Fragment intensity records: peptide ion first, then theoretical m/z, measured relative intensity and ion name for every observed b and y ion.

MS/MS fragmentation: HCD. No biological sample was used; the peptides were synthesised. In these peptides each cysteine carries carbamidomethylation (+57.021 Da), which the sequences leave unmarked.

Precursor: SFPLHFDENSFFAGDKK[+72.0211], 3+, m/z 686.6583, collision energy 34
110.07   28.3% [y1++]
219.13   94.0% [y1]
235.11   25.0% [b2]
347.23   100.0% [y2]
462.26   15.8% [y3]
519.28   72.9% [y4]
544.25   2.9% [b9++]
582.30   6.4% [b5]
590.31   97.9% [y5]
729.37   4.6% [b6]
737.38   87.8% [y6]
798.86   3.1% [b14++]
807.37   12.1% [y13++]
884.45   17.2% [y7]
912.43   8.2% [y15++]
971.48   8.2% [y8]
973.44   7.9% [b8]
1085.53   3.1% [y9]
1087.48   17.9% [b9]
1174.52   21.3% [b10]
1321.58   5.4% [b11]
1329.60   7.2% [y11]
1476.66   7.1% [y12]

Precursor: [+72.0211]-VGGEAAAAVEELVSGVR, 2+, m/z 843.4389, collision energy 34
172.10   10.3% [b1]
175.12   39.9% [y1]
229.12   38.0% [b2]
286.14   57.8% [b3]
331.21   24.1% [y3]
415.18   93.4% [b4]
418.24   32.6% [y4]
486.22   100.0% [b5]
517.31   27.2% [y5]
557.26   83.1% [b6]
628.29   44.9% [b7]
630.39   24.6% [y6]
699.33   24.9% [b8]
759.44   18.2% [y7]
888.48   58.5% [y8]
987.55   76.0% [y9]
1058.58   94.4% [y10]
1129.62   93.5% [y11]
1200.66   59.5% [y12]
1271.70   35.2% [y13]

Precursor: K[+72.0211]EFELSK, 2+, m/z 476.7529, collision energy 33
147.11   44.4% [y1]
234.14   64.9% [y2]
330.17   36.5% [b2]
347.23   37.9% [y3]
476.27   25.1% [y4]
477.23   100.0% [b3]
606.28   14.3% [b4]
623.34   72.5% [y5]
752.38   42.9% [y6]

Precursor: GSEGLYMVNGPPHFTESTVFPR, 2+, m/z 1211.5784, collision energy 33
145.06   14.3% [b2]
175.12   43.6% [y1]
272.17   36.5% [y2]
274.10   12.0% [b3]
331.12   22.9% [b4]
419.24   33.9% [y3]
619.36   19.9% [y5]
706.39   43.0% [y6]
707.86   36.1% [y12++]
736.37   24.6% [y13++]
793.39   22.6% [y14++]
835.43   17.5% [y7]
842.93   10.4% [y15++]
908.45   20.8% [y16++]
936.48   39.4% [y8]
1083.55   58.9% [y9]
1220.61   20.3% [y10]
1317.66   62.7% [y11]
1414.71   80.8% [y12]
1471.73   100.0% [y13]
1486.68   13.2% [b14]
1585.78   88.2% [y14]
1684.84   46.9% [y15]
1815.88   31.2% [y16]

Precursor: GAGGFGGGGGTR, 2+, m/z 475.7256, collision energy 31
129.07   19.7% [b2]
175.12   13.1% [y1]
186.09   7.1% [b3]
243.11   10.8% [b4]
252.63   0.2% [y6++]
276.17   0.9% [y2]
333.19   3.1% [y3]
354.67   13.5% [y8++]
383.19   1.6% [y9++]
390.21   8.5% [y4]
411.70   2.2% [y10++]
447.23   9.8% [y5]
504.22   0.2% [b7]
504.25   27.9% [y6]
561.27   100.0% [y7]
675.28   0.3% [b10]
708.34   19.9% [y8]
765.36   6.7% [y9]
776.33   0.3% [b11]
822.39   18.1% [y10]

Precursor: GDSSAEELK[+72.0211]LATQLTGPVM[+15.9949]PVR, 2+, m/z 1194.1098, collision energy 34
175.12   100.0% [y1]
371.24   49.3% [y3]
771.42   54.1% [y7]
872.47   34.2% [y8]
1214.66   45.3% [y11]
1285.69   46.9% [y12]
1398.78   22.9% [y13]

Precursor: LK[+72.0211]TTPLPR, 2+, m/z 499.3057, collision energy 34
175.12   13.2% [y1]
241.66   0.5% [y4++]
272.17   8.3% [y2]
314.21   19.7% [b2]
385.26   1.3% [y3]
415.26   4.9% [b3]
442.76   3.4% [y7++]
482.31   31.4% [y4]
583.36   19.1% [y5]
684.40   100.0% [y6]
884.52   14.2% [y7]